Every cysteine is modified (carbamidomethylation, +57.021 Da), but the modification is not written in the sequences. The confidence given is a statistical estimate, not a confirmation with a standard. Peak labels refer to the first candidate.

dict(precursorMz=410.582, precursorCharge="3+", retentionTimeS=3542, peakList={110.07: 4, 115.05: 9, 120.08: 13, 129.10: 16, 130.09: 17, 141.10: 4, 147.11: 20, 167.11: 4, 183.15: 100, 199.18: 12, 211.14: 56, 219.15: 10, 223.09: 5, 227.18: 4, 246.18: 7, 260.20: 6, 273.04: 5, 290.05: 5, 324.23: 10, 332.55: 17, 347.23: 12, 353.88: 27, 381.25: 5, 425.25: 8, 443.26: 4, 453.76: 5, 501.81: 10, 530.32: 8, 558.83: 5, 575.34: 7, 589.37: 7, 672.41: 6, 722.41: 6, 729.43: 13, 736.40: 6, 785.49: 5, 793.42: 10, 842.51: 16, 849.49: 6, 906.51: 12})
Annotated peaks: y1+ +K (147.11) | y2+ +L (260.20) | y3+ +S (347.23) | y4+ +K[+114.0429] (589.37) | y5+ +M[+15.9949] (736.40) | y6+ +G (793.42) | y7+ +L (906.51) | y7++ (453.76) | y9++ +PI (558.83) | b2+ +IP (211.14) | b3+ +I (324.23) | y1-H2O+ (129.10) | y1-NH3+ (130.09) | y5-CH4SO+ (672.41) | y6-CH4SO+ (729.43) | y7-CH4SO+ (842.51) | a2+ (183.15) | IL-CO internal (199.18) | IL internal (227.18) | PILG internal (381.25) | K[+114.0429]SL internal (443.26)
Leading candidate: IPILGM[+15.9949]K[+114.0429]SLK
Probability correct: 99%
Formula: C55H100N14O15S
Theoretical neutral mass: 1228.7213 Da
Explained intensity: 68%
Order not fixed by the main ion series: none

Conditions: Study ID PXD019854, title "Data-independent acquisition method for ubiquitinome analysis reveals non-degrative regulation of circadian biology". Derived from Homo sapiens. Sample details: strain: U2OS; material: cells; treatment: MG132 (proteasome inhibitor); dose: 10 µM; time: 4 h; medium: DMEM with 10% fetal bovine serum; extract: diGly (K-ε-GG) antibody enrichment; fraction: pool P1. Proteolysis was carried out with trypsin. Recorded with HCD fragmentation (instrument: Q Exactive).